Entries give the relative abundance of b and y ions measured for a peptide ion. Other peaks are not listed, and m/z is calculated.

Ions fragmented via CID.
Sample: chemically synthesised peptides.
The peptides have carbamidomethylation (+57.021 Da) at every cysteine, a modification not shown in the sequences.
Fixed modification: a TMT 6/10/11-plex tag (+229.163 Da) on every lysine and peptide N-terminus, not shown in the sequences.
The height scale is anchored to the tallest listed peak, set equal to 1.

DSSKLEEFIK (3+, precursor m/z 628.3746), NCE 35
[1507.841]=0.020 "b_9"
[1394.757]=0.020 "b_8"
[1247.688]=0.040 "b_7"
[1118.646]=0.030 "b_6"
[1007.597]=0.120 "y_6"
[989.603]=0.030 "b_5"
[894.513]=0.190 "y_5"
[876.519]=0.070 "b_4"
[769.963]=1.000 "y_9 2+"
[765.471]=0.490 "y_4"
[754.424]=0.500 "b_9 2+"
[726.447]=0.160 "y_8 2+"
[697.882]=0.830 "b_8 2+"
[682.931]=0.130 "y_7 2+"
[636.428]=0.360 "y_3"
[559.827]=0.870 "b_6 2+"
[519.261]=0.060 "b_3"
[504.302]=0.030 "y_6 2+"
[495.305]=0.350 "b_5 2+"
[489.360]=0.370 "y_2"
[447.760]=0.040 "y_5 2+"
[438.763]=0.310 "b_4 2+"
[432.229]=0.080 "b_2"
[376.276]=0.600 "y_1"
[345.197]=0.260 "b_1"

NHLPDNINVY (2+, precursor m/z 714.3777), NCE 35
[1033.563]=0.120 "b_7"
[947.483]=0.020 "y_8"
[920.479]=0.030 "b_6"
[834.399]=0.150 "y_7"
[806.436]=0.040 "b_5"
[691.409]=0.050 "b_4"
[623.841]=0.800 "b_9 2+"
[622.320]=0.020 "y_5"
[594.356]=0.300 "b_3"
[574.307]=1.000 "b_8 2+"
[517.285]=0.170 "b_7 2+"
[508.277]=0.030 "y_4"
[481.272]=0.060 "b_2"
[460.743]=0.050 "b_6 2+"
[395.193]=0.020 "y_3"
[344.213]=0.010 "b_1"

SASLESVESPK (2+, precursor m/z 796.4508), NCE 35
[1275.699]=0.130 "y_10"
[1216.626]=0.020 "b_10"
[1204.662]=0.200 "y_9"
[1119.573]=0.610 "b_9"
[1117.630]=0.160 "y_8"
[1032.541]=0.900 "b_8"
[1004.546]=0.350 "y_7"
[903.498]=0.290 "b_7"
[875.504]=0.640 "y_6"
[804.430]=0.230 "b_6"
[788.472]=0.150 "y_5"
[717.398]=0.820 "b_5"
[689.403]=0.570 "y_4"
[588.355]=0.230 "b_4"
[560.361]=0.800 "y_3"
[559.319]=0.040 "y_8 2+"
[475.271]=0.270 "b_3"
[473.328]=1.000 "y_2"
[388.239]=0.120 "b_2"
[376.276]=0.360 "y_1"
[317.202]=0.110 "b_1"

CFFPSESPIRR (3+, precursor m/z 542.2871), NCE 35
[1084.497]=0.040 "b_7"
[997.465]=0.330 "b_6"
[941.516]=0.030 "y_8"
[868.422]=0.060 "b_5"
[844.464]=0.030 "y_7"
[781.390]=0.020 "b_4"
[757.432]=0.030 "y_6"
[725.871]=0.540 "b_10 2+"
[684.338]=0.700 "b_3"
[628.389]=0.120 "y_5"
[618.330]=0.140 "y_10 2+"
[537.269]=0.040 "b_2"
[471.262]=0.210 "y_8 2+"
[444.304]=0.050 "y_3"
[422.735]=0.020 "y_7 2+"
[390.201]=0.270 "b_1"
[379.219]=0.040 "y_6 2+"
[331.220]=0.030 "y_2"
[314.698]=1.000 "y_5 2+"
[271.182]=0.130 "y_4 2+"
[175.119]=0.190 "y_1"

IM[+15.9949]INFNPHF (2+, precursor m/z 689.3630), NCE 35
[1075.581]=0.038 "b_7"
[1035.472]=0.057 "y_8"
[978.528]=1.000 "b_6"
[864.485]=0.094 "b_5"
[717.417]=0.094 "b_4"
[661.309]=0.057 "y_5"
[606.823]=0.642 "b_8 2+"
[603.374]=0.057 "b_3"
[518.239]=0.019 "y_8 2+"
[490.290]=0.057 "b_2"
[400.198]=0.302 "y_3"
[343.254]=0.076 "b_1"
[303.145]=0.076 "y_2"

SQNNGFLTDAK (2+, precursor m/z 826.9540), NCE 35
[1336.706]=0.030 "y_10"
[1277.632]=0.090 "b_10"
[1208.647]=0.130 "y_9"
[1206.595]=1.000 "b_9"
[1094.604]=0.090 "y_8"
[1091.568]=0.090 "b_8"
[990.521]=0.130 "b_7"
[980.561]=0.150 "y_7"
[923.540]=0.050 "y_6"
[877.437]=0.170 "b_6"
[776.472]=0.180 "y_5"
[730.368]=0.080 "b_5"
[673.347]=0.110 "b_4"
[663.387]=0.150 "y_4"
[562.340]=0.110 "y_3"
[559.304]=0.080 "b_3"
[447.313]=0.990 "y_2"
[445.261]=0.060 "b_2"
[376.276]=0.130 "y_1"
[317.202]=0.030 "b_1"

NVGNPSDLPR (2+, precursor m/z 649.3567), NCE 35
[1026.542]=0.130 "b_8"
[954.500]=0.080 "y_9"
[913.458]=1.000 "b_7"
[855.432]=0.130 "y_8"
[798.410]=0.040 "y_7"
[684.367]=0.100 "y_6"
[614.346]=0.230 "b_4"
[500.283]=0.040 "y_4"
[443.282]=0.080 "b_2"
[385.256]=0.700 "y_3"
[344.213]=0.100 "b_1"
[272.172]=0.060 "y_2"

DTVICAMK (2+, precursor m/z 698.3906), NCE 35
[1051.584]=0.480 "y_7"
[1020.506]=0.290 "b_7"
[950.536]=0.340 "y_6"
[889.465]=0.340 "b_6"
[851.468]=0.950 "y_5"
[818.428]=0.290 "b_5"
[738.384]=1.000 "y_4"
[658.397]=0.670 "b_4"
[578.353]=0.470 "y_3"
[545.313]=0.840 "b_3"
[526.296]=0.010 "y_7 2+"
[507.316]=0.350 "y_2"
[446.245]=0.430 "b_2"
[376.276]=0.500 "y_1"
[369.696]=0.100 "y_4 2+"
[345.197]=0.460 "b_1"

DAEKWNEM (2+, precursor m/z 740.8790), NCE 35
[1136.561]=0.190 "y_7"
[1088.614]=0.020 "b_5"
[1065.524]=0.050 "y_6"
[936.481]=0.180 "y_5"
[902.535]=0.040 "b_4"
[666.353]=1.000 "b_7 2+"
[601.832]=0.310 "b_6 2+"
[579.223]=0.020 "y_4"
[545.277]=0.210 "b_3"
[544.811]=0.130 "b_5 2+"
[451.771]=0.140 "b_4 2+"
[416.234]=0.040 "b_2"
[345.197]=0.160 "b_1"